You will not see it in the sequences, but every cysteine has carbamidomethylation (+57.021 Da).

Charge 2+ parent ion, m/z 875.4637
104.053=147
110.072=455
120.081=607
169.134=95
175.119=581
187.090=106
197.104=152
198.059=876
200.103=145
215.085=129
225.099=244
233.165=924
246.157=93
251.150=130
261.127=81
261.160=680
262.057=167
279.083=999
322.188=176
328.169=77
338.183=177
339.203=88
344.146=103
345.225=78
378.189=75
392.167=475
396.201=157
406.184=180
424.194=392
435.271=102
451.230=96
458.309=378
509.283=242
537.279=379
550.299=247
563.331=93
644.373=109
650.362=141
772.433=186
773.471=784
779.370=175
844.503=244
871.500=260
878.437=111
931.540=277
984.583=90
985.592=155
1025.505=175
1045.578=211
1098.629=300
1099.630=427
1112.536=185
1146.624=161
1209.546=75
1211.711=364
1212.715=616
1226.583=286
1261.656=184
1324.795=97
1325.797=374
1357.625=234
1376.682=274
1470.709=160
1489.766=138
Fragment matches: 175.119 y1 +R; 322.188 y2 +F; 435.271 y3 +I; 563.331 y4 +Q; 773.471 y6 +PI; 844.503 y7 +A; 931.540 y8 +S; 1045.578 y9 +N; 1146.624 y10 +T; 1261.656 y11 +D; 1376.682 y12 +D; 1489.766 y13 +L; 261.160 b2 +FL; 233.165 a2; 339.203 int. PIQ; 344.146 int. LDD; 120.081 immonium F
Top hit: FLLDDTNSAPIQIFR (high, 99%)
Chemical formula: C80H124N20O24
Error: +1.8 ppm
Share of listed intensity explained: 33%
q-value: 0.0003
Precursor neutral mass: 1748.913 Da
Order taken from the database: F1-L2, P10-I11
Looks chimeric with: M(ox)MIMNSFVNDVFER, charge 2, m/z 874.90; its peaks: 279.083 b2; 392.167 b3; 451.230 y3; 550.299 y4; 779.370 y6; 878.437 y7; 1025.505 y8; 1112.536 y9; 1226.583 y10; 1357.625 y11; 1470.709 y12

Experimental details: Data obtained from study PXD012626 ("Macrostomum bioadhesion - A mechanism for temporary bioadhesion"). The specimen is from Macrostomum lignano. Conditions of this sample: strain: DV1; material: tail tissue; extract: deglycosylated. Digestion: trypsin. The measurements used Q Exactive as the mass spectrometer and HCD for fragmentation.